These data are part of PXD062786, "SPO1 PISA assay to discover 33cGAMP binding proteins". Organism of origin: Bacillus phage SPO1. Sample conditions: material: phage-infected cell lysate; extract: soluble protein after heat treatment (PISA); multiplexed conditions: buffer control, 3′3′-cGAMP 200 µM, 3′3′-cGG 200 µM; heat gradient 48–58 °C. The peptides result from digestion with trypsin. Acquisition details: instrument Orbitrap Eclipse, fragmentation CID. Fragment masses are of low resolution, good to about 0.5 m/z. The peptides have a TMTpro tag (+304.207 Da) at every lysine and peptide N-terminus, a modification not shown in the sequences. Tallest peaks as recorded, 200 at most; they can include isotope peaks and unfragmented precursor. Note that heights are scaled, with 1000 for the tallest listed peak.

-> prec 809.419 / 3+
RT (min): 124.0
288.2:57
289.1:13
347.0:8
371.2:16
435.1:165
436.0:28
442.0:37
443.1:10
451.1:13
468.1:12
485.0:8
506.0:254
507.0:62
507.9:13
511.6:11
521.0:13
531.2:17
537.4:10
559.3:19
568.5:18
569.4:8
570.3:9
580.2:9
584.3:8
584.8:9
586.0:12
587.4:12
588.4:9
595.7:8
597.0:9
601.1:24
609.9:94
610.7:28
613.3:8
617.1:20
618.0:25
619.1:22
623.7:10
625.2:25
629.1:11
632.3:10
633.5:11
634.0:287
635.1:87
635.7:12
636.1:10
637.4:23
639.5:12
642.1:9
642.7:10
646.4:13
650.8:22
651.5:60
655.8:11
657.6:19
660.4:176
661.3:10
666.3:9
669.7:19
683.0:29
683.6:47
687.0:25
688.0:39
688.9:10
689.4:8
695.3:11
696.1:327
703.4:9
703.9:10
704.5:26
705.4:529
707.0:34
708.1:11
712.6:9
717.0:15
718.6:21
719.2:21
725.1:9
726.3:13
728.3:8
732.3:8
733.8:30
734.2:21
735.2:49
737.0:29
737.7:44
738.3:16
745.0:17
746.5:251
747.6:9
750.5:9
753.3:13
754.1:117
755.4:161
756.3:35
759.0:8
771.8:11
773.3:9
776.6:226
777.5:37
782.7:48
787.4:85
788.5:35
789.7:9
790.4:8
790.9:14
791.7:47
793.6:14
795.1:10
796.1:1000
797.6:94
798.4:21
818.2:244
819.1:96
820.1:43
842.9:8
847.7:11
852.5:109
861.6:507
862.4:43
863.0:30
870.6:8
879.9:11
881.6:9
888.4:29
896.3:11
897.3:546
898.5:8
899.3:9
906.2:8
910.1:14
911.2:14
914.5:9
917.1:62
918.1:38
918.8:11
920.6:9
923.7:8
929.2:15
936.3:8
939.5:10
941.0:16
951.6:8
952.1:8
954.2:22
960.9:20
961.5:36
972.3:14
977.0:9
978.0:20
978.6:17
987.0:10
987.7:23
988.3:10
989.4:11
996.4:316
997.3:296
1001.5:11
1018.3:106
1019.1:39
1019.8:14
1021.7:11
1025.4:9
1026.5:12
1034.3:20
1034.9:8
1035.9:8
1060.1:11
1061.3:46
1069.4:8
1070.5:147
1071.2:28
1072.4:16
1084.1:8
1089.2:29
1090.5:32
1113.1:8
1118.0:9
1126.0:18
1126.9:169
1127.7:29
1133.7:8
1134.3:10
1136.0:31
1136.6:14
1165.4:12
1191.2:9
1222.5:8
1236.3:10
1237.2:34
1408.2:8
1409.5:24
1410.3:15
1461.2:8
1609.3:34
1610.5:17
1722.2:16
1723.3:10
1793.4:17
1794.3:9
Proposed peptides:
  TNDVAGDGTTTATVLAQAM(ox)IR (99%)
PTMs: oxidation on M19; Elemental formula: C94[13C]7H173N27[15N]2O37S; Theoretical neutral mass: 2425.2443 Da; Matched intensity: 58%; Cleavages seen: 13 of 20
Peak identities:
435.1: y3
506.0: y4
634.0: y5
705.4: y6
818.2: y7
917.1: y8
1018.3: y9
1089.2: y10
782.7: y15++
734.2: b4
1034.3: b8
704.5: b12++
755.4: b13++
861.6: b15++
897.3: b16++
996.4: b18++
1070.5: b19++
1126.9: b20++
618.0: b3-NH3
787.4: b5-H2O
609.9: b10-H2O++
796.1: b14-H2O++
852.5: b15-H2O++
746.5: b13-H2O++ or b13-NH3++
436.0: y3 isotope
507.0: y4 isotope
788.5: b5-H2O isotope
819.1: y7 isotope
918.1: y8 isotope
1019.1: y9 isotope